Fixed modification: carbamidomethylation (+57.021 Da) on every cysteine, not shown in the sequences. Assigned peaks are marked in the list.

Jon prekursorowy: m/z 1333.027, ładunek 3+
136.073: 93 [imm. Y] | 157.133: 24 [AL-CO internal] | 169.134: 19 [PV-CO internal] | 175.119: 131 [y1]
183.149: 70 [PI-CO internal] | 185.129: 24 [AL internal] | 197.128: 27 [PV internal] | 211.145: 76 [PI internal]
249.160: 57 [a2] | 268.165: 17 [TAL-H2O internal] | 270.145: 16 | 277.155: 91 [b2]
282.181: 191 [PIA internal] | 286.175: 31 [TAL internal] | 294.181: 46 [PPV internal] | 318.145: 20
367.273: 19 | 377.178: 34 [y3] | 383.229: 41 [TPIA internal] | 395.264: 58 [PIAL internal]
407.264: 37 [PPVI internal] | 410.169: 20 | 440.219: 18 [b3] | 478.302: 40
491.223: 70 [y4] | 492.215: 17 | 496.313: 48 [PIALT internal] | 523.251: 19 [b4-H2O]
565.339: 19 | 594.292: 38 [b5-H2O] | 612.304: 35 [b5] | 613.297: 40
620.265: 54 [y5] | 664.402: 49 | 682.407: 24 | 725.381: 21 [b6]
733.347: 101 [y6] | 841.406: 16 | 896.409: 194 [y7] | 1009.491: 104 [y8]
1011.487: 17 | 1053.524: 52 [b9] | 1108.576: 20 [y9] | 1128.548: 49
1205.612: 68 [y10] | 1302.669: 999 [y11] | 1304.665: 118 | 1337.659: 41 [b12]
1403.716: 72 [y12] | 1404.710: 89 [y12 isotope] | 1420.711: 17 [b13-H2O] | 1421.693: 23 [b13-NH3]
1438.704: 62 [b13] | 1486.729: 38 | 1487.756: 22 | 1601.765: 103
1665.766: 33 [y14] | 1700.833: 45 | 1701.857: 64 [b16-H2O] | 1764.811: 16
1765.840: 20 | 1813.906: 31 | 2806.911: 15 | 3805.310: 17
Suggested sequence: LYYTALDNVGNLTPIALTSVIVDM(ox)TPPVIYLENSDR
Confidence: confident
Other contenders: none
Formula: C180H286N42O58S; Share of listed intensity explained: 81%; Bonds covered: 19 of 35; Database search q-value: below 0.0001; Protein: Ig-like domain-containing protein (TPHV1_120073, A0A0B7GQT3); Position in protein: 191-226; Observed mass: 3996.059 Da; Stretches of unproven order: L1-Y2, T4-A5, D7-V9, G10-L12, P14-V22, D23-M24, S34-D35

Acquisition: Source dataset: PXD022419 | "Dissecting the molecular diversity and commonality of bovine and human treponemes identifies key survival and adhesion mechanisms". Sample conditions: material: cell pellet. Digestion was done with trypsin. Acquisition instrument: Q Exactive.